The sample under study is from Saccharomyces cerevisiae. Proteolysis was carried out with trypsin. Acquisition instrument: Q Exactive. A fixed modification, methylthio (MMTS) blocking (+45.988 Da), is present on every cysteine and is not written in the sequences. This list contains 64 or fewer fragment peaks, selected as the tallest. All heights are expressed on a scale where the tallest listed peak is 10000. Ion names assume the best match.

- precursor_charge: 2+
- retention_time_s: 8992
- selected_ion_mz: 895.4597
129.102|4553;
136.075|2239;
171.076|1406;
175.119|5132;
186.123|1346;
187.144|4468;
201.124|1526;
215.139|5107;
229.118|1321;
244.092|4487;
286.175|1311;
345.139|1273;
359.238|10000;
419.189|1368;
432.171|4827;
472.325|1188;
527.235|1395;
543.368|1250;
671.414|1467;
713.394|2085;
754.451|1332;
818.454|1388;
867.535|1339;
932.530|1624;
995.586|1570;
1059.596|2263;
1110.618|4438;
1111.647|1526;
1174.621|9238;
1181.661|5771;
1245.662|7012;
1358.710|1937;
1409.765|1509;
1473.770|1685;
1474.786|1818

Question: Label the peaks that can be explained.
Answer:
ion	m/z
y1 +R	175.12
y3 +AI	359.24
y4 +I	472.33
y6 +QA	671.41
y7 +M(ox)	818.45
y9 +QL	1059.60
y10 +D	1174.62
y11 +A	1245.66
y13 +DL	1473.77
b4	432.17
y7-CH4SO	754.45
y8-CH4SO	867.54
y10-CH4SO	1110.62
y11-CH4SO	1181.66
y13-CH4SO	1409.77
b2-H2O	171.08
DL-CO internal	201.12
DL internal	229.12
QD internal	244.09
TQD internal	345.14
y13 isotope	1474.79

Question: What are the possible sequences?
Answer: STQDLADQLM(ox)QAIAIR, 99%

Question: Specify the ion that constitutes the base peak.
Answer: The peak at m/z 359.238 is y3: the last 3 residues (AIR), charge 1+.

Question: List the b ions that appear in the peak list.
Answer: b4.

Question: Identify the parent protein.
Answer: General negative regulator of transcription subunit 1 (CDC39, P25655), residues 1209 to 1224.

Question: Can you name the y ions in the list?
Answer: y1, y3, y4, y6, y7, y9, y10, y11 and y13.